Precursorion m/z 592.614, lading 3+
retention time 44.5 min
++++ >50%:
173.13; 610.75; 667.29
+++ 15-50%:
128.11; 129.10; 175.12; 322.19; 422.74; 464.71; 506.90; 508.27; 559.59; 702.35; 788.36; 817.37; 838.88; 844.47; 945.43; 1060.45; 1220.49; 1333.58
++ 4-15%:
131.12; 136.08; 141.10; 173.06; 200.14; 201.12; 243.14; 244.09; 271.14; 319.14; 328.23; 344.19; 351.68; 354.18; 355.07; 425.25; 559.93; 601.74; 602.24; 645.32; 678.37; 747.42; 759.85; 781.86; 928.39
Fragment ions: y1 = 175.12, y2 = 322.19, y3 = 508.27, y4 = 645.32, y5 = 702.35, y5(2+) = 351.68, y6 = 817.37, y7 = 945.43, y8 = 1060.45, y9 = 1220.49, y9(2+) = 610.75, y10 = 1333.58, y10(2+) = 667.29, y11(2+) = 788.36, y12(2+) = 838.88, b2 = 201.12, y7-NH3(2+) = 464.71, y9-H2O(2+) = 601.74, y9-NH3(2+) = 602.24, b3-H2O = 425.25, a2 = 173.13, internal DG = 173.06, internal DQ = 244.09, internal TK(gg) = 344.19
Best candidate: VTK(gg)IC(cam)DQDGHWFR
Confidence in the match: secure, 99%
Formula: C77H114N24O23S
Monoisotopic mass: 1774.8209 Da
Share of listed intensity explained: 68%
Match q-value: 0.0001
Species: Mus musculus

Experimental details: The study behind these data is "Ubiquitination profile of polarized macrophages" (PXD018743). This one is from Mus musculus. The sample: material: macrophages; treatment: lipopolysaccharide; extract: K-ε-GG ubiquitin remnant peptide enrichment. Enzyme: trypsin. Acquired on Q Exactive with HCD.